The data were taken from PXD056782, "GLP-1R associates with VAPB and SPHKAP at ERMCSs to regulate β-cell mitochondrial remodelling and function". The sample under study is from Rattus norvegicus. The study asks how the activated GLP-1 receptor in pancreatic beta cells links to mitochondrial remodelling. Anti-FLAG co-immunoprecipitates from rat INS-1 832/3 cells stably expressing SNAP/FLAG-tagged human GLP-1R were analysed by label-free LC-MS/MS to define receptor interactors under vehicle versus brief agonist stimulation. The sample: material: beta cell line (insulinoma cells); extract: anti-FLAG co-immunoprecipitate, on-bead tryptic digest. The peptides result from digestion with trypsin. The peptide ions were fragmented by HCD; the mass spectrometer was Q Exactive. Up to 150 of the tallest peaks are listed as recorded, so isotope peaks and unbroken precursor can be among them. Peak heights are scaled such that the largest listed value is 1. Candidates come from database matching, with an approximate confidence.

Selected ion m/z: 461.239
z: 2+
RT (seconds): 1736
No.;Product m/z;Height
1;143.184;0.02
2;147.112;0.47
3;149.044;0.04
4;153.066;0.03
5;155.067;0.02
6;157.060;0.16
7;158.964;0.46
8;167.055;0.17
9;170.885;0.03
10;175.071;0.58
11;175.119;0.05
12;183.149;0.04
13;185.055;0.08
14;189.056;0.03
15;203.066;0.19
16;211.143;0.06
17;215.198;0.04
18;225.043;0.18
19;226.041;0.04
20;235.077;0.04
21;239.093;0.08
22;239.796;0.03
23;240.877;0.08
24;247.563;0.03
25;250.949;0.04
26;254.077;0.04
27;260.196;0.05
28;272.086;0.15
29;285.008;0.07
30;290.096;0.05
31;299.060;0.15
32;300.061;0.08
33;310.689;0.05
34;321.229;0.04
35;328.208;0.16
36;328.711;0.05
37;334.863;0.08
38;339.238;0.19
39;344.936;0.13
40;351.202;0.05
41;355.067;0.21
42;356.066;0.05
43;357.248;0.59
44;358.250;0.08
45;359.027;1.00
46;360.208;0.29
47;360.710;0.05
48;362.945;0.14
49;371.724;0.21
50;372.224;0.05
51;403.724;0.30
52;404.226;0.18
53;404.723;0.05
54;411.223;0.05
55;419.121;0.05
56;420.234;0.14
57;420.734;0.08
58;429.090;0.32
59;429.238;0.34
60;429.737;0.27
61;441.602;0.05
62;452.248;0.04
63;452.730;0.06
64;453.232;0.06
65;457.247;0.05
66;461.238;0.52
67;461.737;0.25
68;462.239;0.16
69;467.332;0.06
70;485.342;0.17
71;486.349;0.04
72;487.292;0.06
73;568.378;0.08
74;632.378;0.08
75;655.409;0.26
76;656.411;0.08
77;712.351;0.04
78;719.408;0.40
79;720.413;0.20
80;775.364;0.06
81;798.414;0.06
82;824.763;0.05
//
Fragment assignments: 147.112 y1, 175.071 a2, 185.055 b2-H2O, 203.066 b2, 260.196 y2, 272.086 b3-H2O, 290.096 b3, 328.208 y6-CH4SO²⁺, 328.711 y6-CH4SO²⁺ isotope, 339.238 y3-H2O, 351.202 y6-H2O²⁺, 357.248 y3, 358.250 y3 isotope, 360.208 y6²⁺, 360.710 y6²⁺ isotope, 371.724 y7-CH4SO²⁺, 372.224 y7-CH4SO²⁺ isotope, 403.724 y7²⁺, 404.226 y7²⁺ isotope, 419.121 b4-H2O, 429.238 parent-CH4SO²⁺, 429.737 parent-CH4SO²⁺ isotope, 461.238 parent²⁺, 461.737 parent²⁺ isotope, 462.239 parent²⁺ 2nd isotope, 467.332 y4-H2O, 485.342 y4, 486.349 y4 isotope, 568.378 y5-CH4SO, 632.378 y5, 655.409 y6-CH4SO, 656.411 y6-CH4SO isotope, 719.408 y6, 720.413 y6 isotope, 775.364 b7
Leading candidate: DSSM[Oxidation]KPLK, confident
Modifications: oxidation on M4; Molecular formula: C38H68N10O14S; Theoretical neutral mass: 920.4637 Da; Explained intensity: 59%; Cleavages seen: 7 of 7; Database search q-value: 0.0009; Protein: Glucagon-like peptide 1 receptor (Glp1r, P32301); Taxon: Rattus norvegicus; Observed mass: 920.463 Da; Stretches of unproven order: none